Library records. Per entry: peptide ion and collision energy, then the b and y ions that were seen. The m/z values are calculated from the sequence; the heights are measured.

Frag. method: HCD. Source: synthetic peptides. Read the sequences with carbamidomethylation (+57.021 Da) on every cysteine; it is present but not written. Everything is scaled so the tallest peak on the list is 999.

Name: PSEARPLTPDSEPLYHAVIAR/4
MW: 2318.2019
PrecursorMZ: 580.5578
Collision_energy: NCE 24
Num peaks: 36
175.119 43 y1+
185.092 175 b2+
271.140 26 b5++
314.135 40 b3+
333.706 251 y6++
359.240 47 y3+
376.208 66 b7++
415.238 102 y7++
426.732 341 b8++
458.309 185 y4+
475.259 25 b9++
489.925 484 y13+++
520.306 465 y9++
523.607 60 y14+++
529.346 285 y5+
532.772 92 b10++
541.273 54 b5+
584.827 47 y10++
597.628 275 b16+++
621.307 150 b17+++
628.343 138 y11++
640.810 292 b12++
645.686 49 y17+++
654.330 54 b18+++
666.405 173 y6+
669.365 178 y18+++
685.857 66 y12++
689.336 90 b13++
712.380 550 y19+++
734.383 438 y13++
741.390 999 y20+++
745.878 100 b14++
827.410 66 b15++
829.468 59 y7+
852.457 164 b8+
1039.605 37 y9+

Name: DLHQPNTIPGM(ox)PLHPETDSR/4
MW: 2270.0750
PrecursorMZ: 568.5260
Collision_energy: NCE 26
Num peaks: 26
175.119 5 y1+
229.118 5 b2+
262.151 129 y2+
352.664 11 y6++
353.169 19 b6++
366.177 13 b3+
403.693 115 b7++
421.194 5 y7++
451.547 161 y12+++
460.235 22 b8++
478.226 6 y4+
494.236 81 b4+
526.262 59 y9++
537.272 4 b10++
599.780 21 y10++
628.290 32 y11++
659.316 4 b12++
676.817 999 y12++
704.321 85 y6+
705.331 62 b6+
719.357 18 y19+++
733.359 12 y13++
806.379 213 b7+
841.380 30 y7+
919.463 35 b8+
1051.517 47 y9+

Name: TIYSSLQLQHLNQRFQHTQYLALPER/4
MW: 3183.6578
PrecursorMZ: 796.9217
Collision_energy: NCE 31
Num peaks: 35
175.119 87 y1+
215.139 477 b2+
378.202 58 b3+
401.214 92 y3+
465.234 20 b4+
514.298 46 y4+
585.336 127 y5+
614.328 40 y10++
665.350 11 b6+
698.420 74 y6+
717.712 63 y17+++
760.398 44 y18+++
793.409 25 b7+
798.093 91 y19+++
829.756 17 b20+++
829.942 30 y13++
840.779 87 y20+++
861.483 118 y7+
878.474 110 y21+++
893.971 30 y14++
907.484 265 y22+++
936.495 475 y23+++
950.992 121 y15++
979.516 31 b16++
989.541 67 y8+
990.849 999 y24+++
1007.534 92 y16++
1028.544 20 y25+++
1048.045 20 b17++
1076.064 169 y17++
1090.589 51 y9+
1140.093 110 y18++
1196.635 93 y19++
1227.648 25 y10+
1260.665 37 y20++

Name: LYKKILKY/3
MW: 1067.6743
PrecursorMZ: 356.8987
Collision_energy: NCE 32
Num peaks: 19
182.081 841 y1+
267.176 42 b4++
268.676 16 y4++
277.155 48 b2+
310.176 999 y2+
323.718 24 b5++
332.723 55 y5++
380.260 39 b6++
396.771 591 y6++
405.250 132 b3+
423.260 512 y3+
444.307 18 b7++
478.302 682 y7++
533.345 447 b4+
536.344 237 y4+
646.429 395 b5+
664.439 773 y5+
759.513 21 b6+
792.534 369 y6+

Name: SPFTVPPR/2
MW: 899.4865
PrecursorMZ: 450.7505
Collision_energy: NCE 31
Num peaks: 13
175.119 271 y1+
185.092 365 b2+
272.172 62 y2+
332.160 96 b3+
369.224 999 y3+
407.235 205 y7++
433.208 89 b4+
468.293 457 y4+
532.277 13 b5+
569.341 997 y5+
716.409 873 y6+
726.382 16 b7+
813.462 37 y7+

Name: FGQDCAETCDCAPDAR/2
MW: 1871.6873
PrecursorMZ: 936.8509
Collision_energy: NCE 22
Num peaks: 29
175.119 133 y1+
205.097 23 b2+
246.156 436 y2+
333.156 120 b3+
361.183 38 y3+
448.183 210 b4+
458.236 999 y4+
529.273 283 y5+
608.213 132 b5+
679.250 167 b6+
689.304 248 y6+
770.777 25 y13++
804.331 216 y7+
808.293 384 b7+
834.806 243 y14++
863.317 150 y15++
909.341 137 b8+
964.361 359 y8+
1065.409 735 y9+
1069.371 86 b9+
1184.398 173 b10+
1194.451 347 y10+
1265.489 267 y11+
1344.429 93 b11+
1415.466 430 b12+
1425.519 267 y12+
1540.546 223 y13+
1627.546 229 b14+
1698.583 79 b15+

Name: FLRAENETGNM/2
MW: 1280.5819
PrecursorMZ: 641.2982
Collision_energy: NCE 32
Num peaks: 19
150.058 400 y1+
261.160 66 b2+
264.101 239 y2+
321.123 77 y3+
366.195 49 b6++
417.261 167 b3+
430.717 105 b7++
481.241 87 b8++
488.298 55 b4+
509.751 63 b9++
567.764 36 y10++
617.341 360 b5+
731.383 437 b6+
860.426 999 b7+
961.474 388 b8+
1018.495 629 b9+
1021.437 92 y9+
1132.538 299 b10+
1134.521 328 y10+

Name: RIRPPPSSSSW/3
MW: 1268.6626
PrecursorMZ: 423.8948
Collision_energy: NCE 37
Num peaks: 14
205.097 999 y1+
213.650 27 b3++
262.177 90 b4++
270.192 83 b2+
292.129 245 y2+
310.703 206 b5++
359.230 126 b6++
402.746 303 b7++
426.294 202 b3+
446.262 428 b8++
489.778 547 b9++
533.294 228 b10++
891.516 110 b8+
978.548 100 b9+

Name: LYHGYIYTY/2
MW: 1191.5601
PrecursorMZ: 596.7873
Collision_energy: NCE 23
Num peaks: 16
182.081 939 y1+
277.155 28 b2+
283.129 999 y2+
374.195 4 b6++
414.214 72 b3+
446.192 109 y3+
455.727 51 b7++
471.235 68 b4+
506.250 206 b8++
559.276 9 y4+
634.298 226 b5+
747.382 499 b6+
910.446 807 b7+
916.420 9 y7+
1011.493 451 b8+
1079.483 4 y8+

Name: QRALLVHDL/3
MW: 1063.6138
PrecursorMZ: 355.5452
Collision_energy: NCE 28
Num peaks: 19
132.102 64 y1+
143.087 36 b2++
178.606 73 b3++
235.148 29 b4++
247.129 78 y2+
285.167 300 b2+
298.674 48 y5++
355.216 119 y6++
356.204 673 b3+
384.188 999 y3+
409.753 14 b7++
467.267 48 b8++
468.785 60 y8++
469.288 864 b4+
483.256 637 y4+
582.372 101 b5+
596.340 282 y5+
681.441 83 b6+
780.461 14 y7+

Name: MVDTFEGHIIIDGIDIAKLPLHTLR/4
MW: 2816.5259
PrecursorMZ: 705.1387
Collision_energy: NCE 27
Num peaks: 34
175.119 14 y1+
231.116 239 b2+
346.143 58 b3+
368.727 12 y6++
425.269 12 y7++
447.191 12 b4+
459.195 9 b8++
463.957 8 y12+++
482.965 7 y13+++
489.316 15 y8++
515.737 23 b9++
524.835 23 y9++
581.377 24 y10++
638.890 44 y11++
639.394 35 y5+
680.077 14 y18+++
695.432 11 y12++
699.084 35 y19+++
714.845 13 b13++
723.943 54 y13++
736.446 164 y6+
742.099 43 y20+++
781.457 64 y14++
791.121 73 y21+++
824.804 131 y22+++
837.999 59 y15++
849.531 62 y7+
863.146 999 y23+++
894.541 92 y16++
896.169 252 y24+++
951.083 30 y17++
977.625 24 y8+
1048.123 20 y19++
1143.550 10 b10+

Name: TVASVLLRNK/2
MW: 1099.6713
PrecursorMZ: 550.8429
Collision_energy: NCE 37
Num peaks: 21
147.113 35 y1+
201.123 544 b2+
261.156 37 y2+
272.160 90 b3+
322.216 23 y5++
359.193 38 b4+
371.750 33 y6++
415.266 51 y7++
417.257 69 y3+
450.785 95 y8++
458.261 4 b5+
500.319 24 y9++
530.341 171 y4+
643.425 337 y5+
684.429 4 b7+
742.493 166 y6+
829.525 377 y7+
840.530 12 b8+
900.562 999 y8+
954.573 9 b9+
999.631 14 y9+

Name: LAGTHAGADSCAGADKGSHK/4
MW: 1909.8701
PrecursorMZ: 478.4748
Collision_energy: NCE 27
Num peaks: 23
147.113 35 y1+
185.128 116 b2+
240.632 21 b5++
278.664 16 y5++
400.206 20 y8++
428.225 15 y4+
435.725 23 y9++
515.740 17 y10++
523.567 107 y16+++
556.320 13 y5+
557.250 39 y17+++
559.256 37 y11++
576.257 614 y18+++
599.936 999 y19+++
616.770 41 y12++
652.288 22 y13++
671.347 25 y6+
680.799 126 y14++
716.318 92 y15++
784.847 18 y16++
799.406 47 y8+
835.371 36 y17++
870.443 31 y9+

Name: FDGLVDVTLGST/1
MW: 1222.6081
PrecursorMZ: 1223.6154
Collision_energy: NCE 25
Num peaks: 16
320.124 56 b3+
377.203 67 y4+
433.208 191 b4+
478.251 125 y5+
532.277 280 b5+
577.319 131 y6+
647.304 863 b6+
692.346 125 y7+
746.372 999 b7+
791.415 101 y8+
847.420 621 b8+
960.504 678 b9+
961.520 53 y10+
1017.525 506 b10+
1076.547 44 y11+
1104.557 342 b11+